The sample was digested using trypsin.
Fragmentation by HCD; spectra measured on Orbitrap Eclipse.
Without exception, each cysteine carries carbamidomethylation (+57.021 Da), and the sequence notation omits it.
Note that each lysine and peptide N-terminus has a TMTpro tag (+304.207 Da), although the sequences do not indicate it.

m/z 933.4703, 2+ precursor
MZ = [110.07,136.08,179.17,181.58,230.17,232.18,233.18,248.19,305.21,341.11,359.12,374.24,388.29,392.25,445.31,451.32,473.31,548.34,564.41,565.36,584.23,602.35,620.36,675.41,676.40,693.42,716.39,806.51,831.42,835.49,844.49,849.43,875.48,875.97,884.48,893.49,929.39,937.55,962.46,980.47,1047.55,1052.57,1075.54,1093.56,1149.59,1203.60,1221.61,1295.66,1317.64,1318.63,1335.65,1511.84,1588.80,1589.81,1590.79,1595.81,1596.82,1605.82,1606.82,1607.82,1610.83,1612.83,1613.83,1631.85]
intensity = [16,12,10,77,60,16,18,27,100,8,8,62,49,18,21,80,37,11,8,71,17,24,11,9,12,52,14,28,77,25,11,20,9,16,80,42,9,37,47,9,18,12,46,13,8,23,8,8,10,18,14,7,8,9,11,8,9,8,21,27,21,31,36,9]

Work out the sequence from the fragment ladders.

The precursor's neutral mass is 1864.926 Da, given m/z 933.4703 and charge 2+.

y ions in order from the C-terminus, measured from water plus a proton (19.018):
y1 451.32: +432.30 = K(+304.21)
y2 565.36: +114.04 = N
y3 693.42: +128.06 = Q
y4 806.51: +113.09 = L/I
y5 937.55: +131.04 = M
y6 1052.57: +115.02 = D
y8 1295.66: +243.09 = a gap consistent with D + Q, or E + N, or G + W
Subtract the last y ion from the whole peptide (MH+): 570.27 = a gap that this step does not resolve

So far the sequence reads (570.27 Da)(243.09 Da)DMLQNK, with masses in place of the unread parts. L = Leu or Ile.

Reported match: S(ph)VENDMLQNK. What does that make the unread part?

Gap 570.27 -> (tmtpro)-S(ph)V (570.274)
Gap 243.09 -> EN (243.086)
Its calculated mass is 1864.925 Da, and the precursor gives 1864.926.

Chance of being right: 99%
Matched peaks: {"intact tag": 305.21, "internal-END-H2O": 341.11, "internal-END": 359.12, "y1": 451.32, "b2-H3PO4": 473.31, "y2-NH3": 548.34, "y2": 565.36, "b3-H3PO4": 602.35, "y3-H2O": 675.41, "y3-NH3": 676.40, "y3": 693.42, "b4-H3PO4": 716.39, "y4": 806.51, "b5-H3PO4": 831.42, "precursor-H3PO4++": 884.48, "b5": 929.39, "y5": 937.55, "b6-H3PO4": 962.46, "y6": 1052.57, "b7-H3PO4": 1075.54, "y7-NH3": 1149.59, "b8-H3PO4": 1203.60, "y8": 1295.66, "b9-H3PO4": 1317.64}